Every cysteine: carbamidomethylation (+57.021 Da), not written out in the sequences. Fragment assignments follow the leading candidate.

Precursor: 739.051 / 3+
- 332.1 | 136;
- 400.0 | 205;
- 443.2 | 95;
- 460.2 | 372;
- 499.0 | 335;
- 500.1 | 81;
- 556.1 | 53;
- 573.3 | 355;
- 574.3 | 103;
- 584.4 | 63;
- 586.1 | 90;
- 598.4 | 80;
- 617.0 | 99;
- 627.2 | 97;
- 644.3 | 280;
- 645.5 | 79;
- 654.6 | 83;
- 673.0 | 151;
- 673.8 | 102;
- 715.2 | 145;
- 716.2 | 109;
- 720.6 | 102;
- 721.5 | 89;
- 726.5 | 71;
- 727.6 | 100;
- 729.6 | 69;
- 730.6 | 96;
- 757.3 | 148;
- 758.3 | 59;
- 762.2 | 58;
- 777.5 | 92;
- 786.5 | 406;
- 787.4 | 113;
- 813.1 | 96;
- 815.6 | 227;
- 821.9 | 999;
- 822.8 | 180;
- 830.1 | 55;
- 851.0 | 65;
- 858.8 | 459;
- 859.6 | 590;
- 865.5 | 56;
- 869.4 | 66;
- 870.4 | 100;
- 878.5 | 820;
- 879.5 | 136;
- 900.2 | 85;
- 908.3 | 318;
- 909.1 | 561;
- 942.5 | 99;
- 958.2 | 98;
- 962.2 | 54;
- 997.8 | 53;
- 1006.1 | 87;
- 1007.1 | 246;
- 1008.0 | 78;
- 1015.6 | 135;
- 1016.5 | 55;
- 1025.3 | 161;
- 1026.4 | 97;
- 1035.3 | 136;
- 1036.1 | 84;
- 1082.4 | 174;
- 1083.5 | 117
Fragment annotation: 332.1 (y3) | 460.2 (y4) | 573.3 (y5) | 644.3 (y6) | 757.3 (y7) | 870.4 (y8) | 815.6 (y15++) | 858.8 (y16++) | 908.3 (y17++) | 958.2 (y18++) | 1015.6 (y19++) | 499.0 (b5) | 729.6 (b14++) | 786.5 (b15++) | 821.9 (b16++) | 878.5 (b17++) | 942.5 (b18++) | 1035.3 (b20++) | 556.1 (y5-NH3) | 777.5 (b15-H2O++) | 813.1 (b16-H2O++) | 869.4 (b17-H2O++) | 627.2 (y6-NH3 or y12++) | 500.1 (b5 13C) | 574.3 (y5 13C) | 645.5 (y6 13C) | 758.3 (y7 13C)
Putative IDs:
  NADVVSFDNSPQALLALQQGK [0.99]
Mods: none | Calculated mass: 2214.1281 Da | Intensity explained: 57% | Cleavages seen: 12 of 20 | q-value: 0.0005 | Measured neutral mass: 2214.131 Da

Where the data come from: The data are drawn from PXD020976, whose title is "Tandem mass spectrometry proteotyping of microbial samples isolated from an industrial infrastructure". Enzymatic digestion was performed using trypsin. Spectra from LTQ Orbitrap. The fragment scans are low resolution (about ±0.5 m/z).